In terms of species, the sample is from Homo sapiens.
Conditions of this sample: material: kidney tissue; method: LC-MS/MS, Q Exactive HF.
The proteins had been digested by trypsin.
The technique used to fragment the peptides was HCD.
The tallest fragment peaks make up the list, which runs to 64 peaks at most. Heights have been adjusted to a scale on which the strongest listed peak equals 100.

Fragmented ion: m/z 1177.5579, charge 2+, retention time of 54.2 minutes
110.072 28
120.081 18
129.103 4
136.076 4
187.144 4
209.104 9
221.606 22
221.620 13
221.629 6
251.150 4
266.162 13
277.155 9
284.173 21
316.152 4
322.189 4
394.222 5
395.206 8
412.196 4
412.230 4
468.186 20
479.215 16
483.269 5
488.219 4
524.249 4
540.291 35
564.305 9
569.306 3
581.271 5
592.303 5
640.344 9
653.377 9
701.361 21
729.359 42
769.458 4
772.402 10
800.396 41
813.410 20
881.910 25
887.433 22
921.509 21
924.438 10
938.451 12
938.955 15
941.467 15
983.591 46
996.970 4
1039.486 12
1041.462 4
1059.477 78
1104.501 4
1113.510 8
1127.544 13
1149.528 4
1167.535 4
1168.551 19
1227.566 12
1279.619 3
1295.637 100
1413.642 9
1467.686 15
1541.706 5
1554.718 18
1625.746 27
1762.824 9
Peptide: YLSDLHASGDPAWQC[Carbamidomethyl]IGAQHK [secure, 99%]
PTMs: carbamidomethylation on C15
Elemental formula: C103H152N30O32S
Precursor mass error: +4.4 ppm
Intensity explained: 78%
Backbone bonds with an ion: 16 of 20
Protein: Exocyst complex component 2 (EXOC2, Q96KP1)
Observed mass: 2353.101 Da
Ions assigned: 284.173 y2; 412.230 y3; 483.269 y4; 540.291 y5; 653.377 y6; 813.410 y7; 941.467 y8; 1127.544 y9; 1295.637 y11; 1467.686 y13; 1554.718 y14; 1625.746 y15; 1762.824 y16; 881.910 y16^2; 938.451 y17^2; 1039.486 y19^2; 277.155 b2; 479.215 b4; 592.303 b5; 729.359 b6; 800.396 b7; 887.433 b8; 1059.477 b10; 1227.566 b12; 1413.642 b13; 1541.706 b14; 1104.501 b20^2; 129.103 y1-H2O; 266.162 y2-H2O; 394.222 y3-H2O; 395.206 y3-NH3; 924.438 y8-NH3; 1041.462 b10-H2O; 564.305 a5; 701.361 a6; 772.402 a7; 1168.551 precursor-H2O^2; 209.104 int HA; 251.150 int LH; 316.152 int LSD; 322.189 int LHA; 110.072 H immonium; 136.076 Y immonium; 938.955 y17^2 isotope